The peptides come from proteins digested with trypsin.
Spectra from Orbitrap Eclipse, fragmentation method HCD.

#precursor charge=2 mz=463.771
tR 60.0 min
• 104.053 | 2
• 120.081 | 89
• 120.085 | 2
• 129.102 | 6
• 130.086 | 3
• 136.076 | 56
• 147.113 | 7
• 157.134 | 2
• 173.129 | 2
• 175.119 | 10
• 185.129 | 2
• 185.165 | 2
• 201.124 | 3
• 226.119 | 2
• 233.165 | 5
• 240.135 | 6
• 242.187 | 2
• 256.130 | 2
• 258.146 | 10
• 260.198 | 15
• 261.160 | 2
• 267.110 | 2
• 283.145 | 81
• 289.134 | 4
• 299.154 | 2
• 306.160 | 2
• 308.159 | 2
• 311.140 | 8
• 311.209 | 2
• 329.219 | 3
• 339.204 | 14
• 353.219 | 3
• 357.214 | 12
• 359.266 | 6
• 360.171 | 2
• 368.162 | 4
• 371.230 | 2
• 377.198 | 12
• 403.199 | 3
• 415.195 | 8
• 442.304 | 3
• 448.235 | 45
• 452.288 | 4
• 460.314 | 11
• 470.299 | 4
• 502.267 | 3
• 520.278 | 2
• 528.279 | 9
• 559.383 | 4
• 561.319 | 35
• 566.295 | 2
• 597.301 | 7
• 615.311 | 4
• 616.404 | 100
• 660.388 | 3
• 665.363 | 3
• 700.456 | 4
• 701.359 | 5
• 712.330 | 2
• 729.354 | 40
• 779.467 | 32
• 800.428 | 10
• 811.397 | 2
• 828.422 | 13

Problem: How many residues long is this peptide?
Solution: Its length is 8 residues.

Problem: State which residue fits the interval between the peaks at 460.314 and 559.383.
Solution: The separation is 99.069, consistent with valine (V) at residue mass 99.068.

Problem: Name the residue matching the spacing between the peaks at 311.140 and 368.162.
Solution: A difference of 57.022 is observed; it matches glycine (G), residue mass 57.021.

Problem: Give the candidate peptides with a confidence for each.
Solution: FYGVTVLK [99%]

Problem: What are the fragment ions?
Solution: y6 616.404 | F immonium 120.081 | a2 283.145 | Y immonium 136.076 | y7 779.467 | y2 260.198 | GVTV internal 357.214 | y4 460.314 | GVT internal 258.146 | b2 311.140 | y1 147.113 | y1-H2O 129.102 | GVT-H2O internal 240.135 | y3 359.266 | b3 368.162 | y5 559.383 | VT internal 201.124 | y4-H2O 442.304 | y1-NH3 130.086 | y2-H2O 242.187 | VT-CO internal 173.129
Likely interfering peptide: REELSNVLAAMR, 3+, precursor 463.58. Ions: y1 175.119 | y2 306.160 | y3 377.198 | b3 415.195 | y4 448.235 | b4 528.279 | y5 561.319 | b5 615.311 | y6 660.388 | b6 729.354 | b7 828.422